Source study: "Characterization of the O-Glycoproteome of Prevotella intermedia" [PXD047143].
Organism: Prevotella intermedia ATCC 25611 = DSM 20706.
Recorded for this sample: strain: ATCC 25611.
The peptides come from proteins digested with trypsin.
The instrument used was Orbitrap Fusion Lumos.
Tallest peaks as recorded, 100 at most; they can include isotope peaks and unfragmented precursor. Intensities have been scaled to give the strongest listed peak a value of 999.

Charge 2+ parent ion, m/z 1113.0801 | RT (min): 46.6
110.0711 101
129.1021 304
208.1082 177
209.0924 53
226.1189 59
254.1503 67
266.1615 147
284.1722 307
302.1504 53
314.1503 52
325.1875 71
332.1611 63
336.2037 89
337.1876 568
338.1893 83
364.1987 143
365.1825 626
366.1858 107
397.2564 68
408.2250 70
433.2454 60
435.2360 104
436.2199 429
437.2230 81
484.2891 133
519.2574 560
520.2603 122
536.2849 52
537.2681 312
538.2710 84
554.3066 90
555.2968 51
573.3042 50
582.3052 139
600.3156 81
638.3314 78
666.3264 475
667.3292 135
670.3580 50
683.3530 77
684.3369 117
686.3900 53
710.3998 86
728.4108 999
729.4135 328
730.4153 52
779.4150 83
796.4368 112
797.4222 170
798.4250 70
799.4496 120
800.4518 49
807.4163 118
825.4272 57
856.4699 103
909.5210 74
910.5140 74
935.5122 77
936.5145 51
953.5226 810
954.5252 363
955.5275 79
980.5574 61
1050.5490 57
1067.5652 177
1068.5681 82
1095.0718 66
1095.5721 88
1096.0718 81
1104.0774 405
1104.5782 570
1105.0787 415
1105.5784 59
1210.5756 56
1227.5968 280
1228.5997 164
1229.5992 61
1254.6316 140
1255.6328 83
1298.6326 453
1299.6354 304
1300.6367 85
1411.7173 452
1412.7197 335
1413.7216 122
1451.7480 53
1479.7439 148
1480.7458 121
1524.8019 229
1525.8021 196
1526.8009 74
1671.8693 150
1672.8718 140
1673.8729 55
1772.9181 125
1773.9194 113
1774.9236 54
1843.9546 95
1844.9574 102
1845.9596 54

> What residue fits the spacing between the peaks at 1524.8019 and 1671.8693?
For a gap of 147.0674, the match is phenylalanine (F), with residue mass 147.0684.

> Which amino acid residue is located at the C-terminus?
The residue is lysine (K).

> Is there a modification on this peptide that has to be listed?
Yes. Modification entry: carbamidomethylation on C11.

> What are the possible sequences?
QPGVATFILAC(+57.02)NPGAPFSLHK - 99%

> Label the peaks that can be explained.
110.0711,imm(H)
129.1021,y1-18
208.1082,b2-18
209.0924,b2-17
226.1189,b2
254.1503,internal PGV
266.1615,y2-18
284.1722,y2
314.1503,internal PFS-18
325.1875,internal PGVA
332.1611,internal PFS
364.1987,b4-18
365.1825,b4-17
366.1858,b4-17 M+1
397.2564,y3
433.2454,internal ATFI
435.2360,b5-18
436.2199,b5-17
437.2230,b5-17 M+1
484.2891,y4
536.2849,b6-18
537.2681,b6-17
538.2710,b6-17 M+1
573.3042,internal PGVATF
582.3052,internal PFSLH
683.3530,b7-18
684.3369,b7-17
710.3998,y6-18
728.4108,y6
729.4135,y6 M+1
730.4153,y6 M+2
796.4368,b8-18
797.4222,b8-17
798.4250,b8-17 M+1
799.4496,y7
800.4518,y7 M+1
856.4699,y8
909.5210,b9-18
935.5122,y9-18
936.5145,y9-18 M+1
953.5226,y9
954.5252,y9 M+1
955.5275,y9 M+2
980.5574,b10-18
1067.5652,y10
1068.5681,y10 M+1
1104.0774,parent-18^2
1104.5782,parent-18^2 M+1
1105.0787,parent-18^2 M+2
1105.5784,parent-18^2 M+3
1210.5756,y11-17
1227.5968,y11
1228.5997,y11 M+1
1229.5992,y11 M+2
1254.6316,b12-18
1255.6328,b12-18 M+1
1298.6326,y12
1299.6354,y12 M+1
1300.6367,y12 M+2
1411.7173,y13
1412.7197,y13 M+1
1413.7216,y13 M+2
1479.7439,b15-18
1480.7458,b15-18 M+1
1524.8019,y14
1525.8021,y14 M+1
1526.8009,y14 M+2
1671.8693,y15
1672.8718,y15 M+1
1673.8729,y15 M+2
1772.9181,y16
1773.9194,y16 M+1
1774.9236,y16 M+2
1843.9546,y17
1844.9574,y17 M+1
1845.9596,y17 M+2

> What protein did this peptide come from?
BACON domain-containing protein (PIOMA14_I_1839, A0A0S3ULN6), residues 199 to 219 (other genes whose proteins hold it: 13).